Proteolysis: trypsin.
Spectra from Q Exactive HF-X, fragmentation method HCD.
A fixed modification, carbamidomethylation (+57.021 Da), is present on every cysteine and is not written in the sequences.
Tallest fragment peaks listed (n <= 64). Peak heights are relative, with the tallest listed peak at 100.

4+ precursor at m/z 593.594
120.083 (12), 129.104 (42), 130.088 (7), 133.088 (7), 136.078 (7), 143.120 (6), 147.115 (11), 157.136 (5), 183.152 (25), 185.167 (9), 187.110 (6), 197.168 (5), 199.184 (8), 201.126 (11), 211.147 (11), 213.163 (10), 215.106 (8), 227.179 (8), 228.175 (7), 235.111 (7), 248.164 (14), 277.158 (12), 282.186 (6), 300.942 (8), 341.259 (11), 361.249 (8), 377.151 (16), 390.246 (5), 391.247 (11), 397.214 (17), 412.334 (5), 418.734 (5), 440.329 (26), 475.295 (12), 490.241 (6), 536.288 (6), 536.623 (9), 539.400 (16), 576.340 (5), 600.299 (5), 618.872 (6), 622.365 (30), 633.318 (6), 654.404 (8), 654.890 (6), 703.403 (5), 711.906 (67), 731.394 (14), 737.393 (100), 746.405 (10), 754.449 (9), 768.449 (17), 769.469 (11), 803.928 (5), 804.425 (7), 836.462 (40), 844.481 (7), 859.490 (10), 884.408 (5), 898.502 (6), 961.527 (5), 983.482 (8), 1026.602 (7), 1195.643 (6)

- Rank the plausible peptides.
  KVLVVDDEKPIADIVDFNLTK
Match confidence: 99%
Other candidates: none close

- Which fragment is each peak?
  120.08 [imm(F)]; 129.10 [y1-H2O+]; 130.09 [y1-NH3+]; 147.12 [y1+]; 185.17 [int(VL-CO)]; 187.11 [int(VD-CO)]; 211.15 [b2-NH3+]; 213.16 [int(VL)]; 215.11 [int(VD)]; 228.18 [b2+]; 248.16 [y2+]; 282.19 [int(PIA)]; 341.26 [b3+]; 361.25 [y3+]; 377.15 [int(DFN)]; 397.21 [int(PIAD)]; 412.33 [a4+]; 418.73 [y7++]; 440.33 [b4+]; 475.30 [y4+]; 539.40 [b5+]; 618.87 [b11++]; 622.37 [y5+]; 711.91 [b13++]; 737.39 [y6+]; 768.45 [b14++]; 836.46 [y7+]; 898.50 [b8+]; 1026.60 [b9+]

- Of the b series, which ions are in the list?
  b2, b3, b4, b5, b8, b9, b11, b13 and b14.

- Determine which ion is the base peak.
  The peak at m/z 737.393 comes from y6+, that is, the last 6 residues (DFNLTK), charge 1+.

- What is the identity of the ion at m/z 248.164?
  Assignment for m/z 248.164: y2+, i.e. the last 2 residues (TK), charge 1+.